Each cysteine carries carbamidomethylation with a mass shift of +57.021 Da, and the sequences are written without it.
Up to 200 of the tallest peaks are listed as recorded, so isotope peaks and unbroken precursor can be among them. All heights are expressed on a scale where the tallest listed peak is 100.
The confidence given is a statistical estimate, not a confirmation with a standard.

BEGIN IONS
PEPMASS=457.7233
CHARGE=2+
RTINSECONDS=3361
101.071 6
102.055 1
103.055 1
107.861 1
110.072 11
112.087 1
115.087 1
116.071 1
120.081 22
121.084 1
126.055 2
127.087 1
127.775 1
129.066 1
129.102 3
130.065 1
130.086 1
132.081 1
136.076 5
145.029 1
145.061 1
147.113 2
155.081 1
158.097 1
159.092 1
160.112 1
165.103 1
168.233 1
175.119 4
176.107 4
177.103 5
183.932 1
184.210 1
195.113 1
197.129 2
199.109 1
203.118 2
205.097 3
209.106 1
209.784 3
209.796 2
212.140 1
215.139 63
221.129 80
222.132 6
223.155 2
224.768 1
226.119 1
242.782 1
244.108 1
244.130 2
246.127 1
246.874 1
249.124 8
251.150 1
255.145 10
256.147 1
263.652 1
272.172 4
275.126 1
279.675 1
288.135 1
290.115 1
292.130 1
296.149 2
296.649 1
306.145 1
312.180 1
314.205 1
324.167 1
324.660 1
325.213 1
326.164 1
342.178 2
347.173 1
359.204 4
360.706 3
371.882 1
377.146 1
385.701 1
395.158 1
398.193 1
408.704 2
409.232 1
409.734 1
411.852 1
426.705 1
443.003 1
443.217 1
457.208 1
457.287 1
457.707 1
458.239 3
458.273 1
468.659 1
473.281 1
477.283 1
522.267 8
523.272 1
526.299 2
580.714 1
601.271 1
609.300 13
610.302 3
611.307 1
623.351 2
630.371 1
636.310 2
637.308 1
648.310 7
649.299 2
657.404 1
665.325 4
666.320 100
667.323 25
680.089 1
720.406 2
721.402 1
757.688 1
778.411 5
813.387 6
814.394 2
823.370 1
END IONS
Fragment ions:
m/z 112.087: immonium R-NH3
m/z 120.081: immonium F
m/z 121.084: immonium F iso1
m/z 136.076: immonium Y
m/z 145.061: int(GS)
m/z 175.119: y1
m/z 177.103: int(FG-CO)
m/z 205.097: int(FG)
m/z 221.129: a2
m/z 222.132: a2 iso1
m/z 249.124: b2
m/z 255.145: y2-NH3
m/z 256.147: y2-NH3 iso1
m/z 272.172: y2
m/z 288.135: b3-H2O
m/z 292.130: int(FGS)
m/z 296.149: y5-H2O++
m/z 296.649: y5-H2O++ iso1
m/z 306.145: b3
m/z 324.660: y6-H2O++
m/z 342.178: y3-NH3
m/z 359.204: y3
m/z 395.158: int(GSYS)
m/z 398.193: y7-H2O++
m/z 522.267: y4
m/z 523.272: y4 iso1
m/z 609.300: y5
m/z 610.302: y5 iso1
m/z 611.307: y5 iso2
m/z 648.310: y6-H2O
m/z 649.299: y6-NH3
m/z 666.320: y6
m/z 667.323: y6 iso1
m/z 813.387: y7
m/z 814.394: y7 iso1
Assignment: TFGSYSPR (prob. 0.99)
Elemental formula: C41H59N11O13; Calculated mass: 913.4294 Da; Intensity explained: 67%; Cleavages seen: 7 of 7; From protein: Keratin, type II cuticular Hb4 (KRT84, Q9NSB2); Species: Homo sapiens; Observed mass: 913.432 Da

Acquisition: Species: Homo sapiens. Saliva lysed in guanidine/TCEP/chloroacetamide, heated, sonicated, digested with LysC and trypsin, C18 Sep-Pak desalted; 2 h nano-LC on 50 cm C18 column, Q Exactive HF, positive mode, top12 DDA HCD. The sample: material: stimulated saliva; extract: LysC and trypsin digest; method: nano-LC C18 reversed phase, Q Exactive HF, top12 DDA HCD. Precursor fragmentation: HCD.